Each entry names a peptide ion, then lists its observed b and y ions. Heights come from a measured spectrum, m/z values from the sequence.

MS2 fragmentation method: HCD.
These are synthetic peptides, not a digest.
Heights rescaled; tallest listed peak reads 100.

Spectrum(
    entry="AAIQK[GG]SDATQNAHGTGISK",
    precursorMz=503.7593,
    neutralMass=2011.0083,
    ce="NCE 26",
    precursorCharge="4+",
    data=[(143.081, 27, "b2+"), (147.113, 3, "y1+"), (234.145, 7, "y2+"), (256.166, 10, "b3+"), (313.685, 5, "b5++"), (338.177, 1, "y10+++"), (350.193, 3, "y7++"), (371.860, 2, "y11+++"), (384.224, 6, "b4+"), (385.711, 2, "y8++"), (395.539, 3, "y12+++"), (404.250, 2, "y4+"), (414.714, 5, "b7++"), (442.733, 8, "y9++"), (462.892, 1, "y14+++"), (503.246, 16, "b14+++"), (506.762, 10, "y10++"), (536.929, 2, "b15+++"), (543.604, 36, "y15+++"), (557.286, 44, "y11++"), (562.320, 10, "y6+"), (586.291, 54, "y16+++"), (592.805, 50, "y12++"), (623.985, 100, "y17+++"), (626.362, 3, "b5+"), (647.664, 29, "y18+++"), (650.318, 44, "y13++"), (693.834, 45, "y14++"), (699.378, 9, "y7+"), (770.416, 3, "y8+"), (814.903, 23, "y15++"), (878.932, 4, "y16++"), (884.458, 6, "y9+"), (1012.517, 2, "y10+")]
)

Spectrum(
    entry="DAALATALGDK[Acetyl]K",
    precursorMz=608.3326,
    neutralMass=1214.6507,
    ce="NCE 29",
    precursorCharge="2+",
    data=[(147.113, 13, "y1+"), (187.071, 44, "b2+"), (258.108, 100, "b3+"), (317.218, 25, "y2+"), (371.193, 26, "b4+"), (432.245, 9, "y3+"), (442.230, 15, "b5+"), (489.267, 43, "y4+"), (543.277, 7, "b6+"), (602.351, 45, "y5+"), (614.314, 4, "b7+"), (673.388, 33, "y6+"), (727.398, 4, "b8+"), (774.436, 75, "y7+"), (845.473, 87, "y8+"), (958.557, 24, "y9+"), (1029.594, 10, "y10+"), (1069.552, 1, "b11+")]
)

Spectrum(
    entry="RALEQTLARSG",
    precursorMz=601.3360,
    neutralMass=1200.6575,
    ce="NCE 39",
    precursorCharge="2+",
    data=[(163.071, 44, "y2+"), (299.669, 11, "b5++"), (319.172, 20, "y3+"), (341.230, 18, "b3+"), (350.193, 20, "b6++"), (390.210, 24, "y4+"), (406.735, 2, "b7++"), (470.272, 65, "b4+"), (503.294, 22, "y5+"), (520.304, 67, "b9++"), (563.820, 11, "b10++"), (598.331, 58, "b5+"), (604.341, 32, "y6+"), (699.378, 100, "b6+"), (732.400, 60, "y7+"), (812.462, 52, "b7+"), (861.442, 47, "y8+"), (883.500, 49, "b8+"), (974.527, 56, "y9+"), (1045.564, 62, "y10+")]
)